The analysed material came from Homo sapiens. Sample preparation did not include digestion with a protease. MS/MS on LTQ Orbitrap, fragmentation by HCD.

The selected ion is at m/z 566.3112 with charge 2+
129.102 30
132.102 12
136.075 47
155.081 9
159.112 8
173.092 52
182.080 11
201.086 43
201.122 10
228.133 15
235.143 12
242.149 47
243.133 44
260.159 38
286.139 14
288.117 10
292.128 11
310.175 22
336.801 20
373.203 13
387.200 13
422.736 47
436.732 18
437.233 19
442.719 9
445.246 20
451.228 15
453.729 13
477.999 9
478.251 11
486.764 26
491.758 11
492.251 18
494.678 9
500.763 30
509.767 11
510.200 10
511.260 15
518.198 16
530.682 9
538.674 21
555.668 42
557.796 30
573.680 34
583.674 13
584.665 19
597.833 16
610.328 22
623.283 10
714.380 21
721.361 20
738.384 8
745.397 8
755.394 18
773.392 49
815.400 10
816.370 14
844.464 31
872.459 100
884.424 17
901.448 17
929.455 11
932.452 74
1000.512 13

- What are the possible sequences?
  - (pyro)-QRKDVYVQL (99%)

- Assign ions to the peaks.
  132.10 -> y1, 136.08 -> imm. Y, 242.15 -> y2-H2O, 243.13 -> y2-NH3, 260.16 -> y2, 387.20 -> b6²⁺, 436.73 -> b7²⁺, 437.23 -> b7²⁺ isotope, 491.76 -> b8-H2O²⁺, 492.25 -> b8-NH3²⁺, 500.76 -> b8²⁺, 511.26 -> b4, 557.80 -> p-NH3²⁺, 610.33 -> b5, 745.40 -> a6, 773.39 -> b6, 844.46 -> a7, 872.46 -> b7, 1000.51 -> b8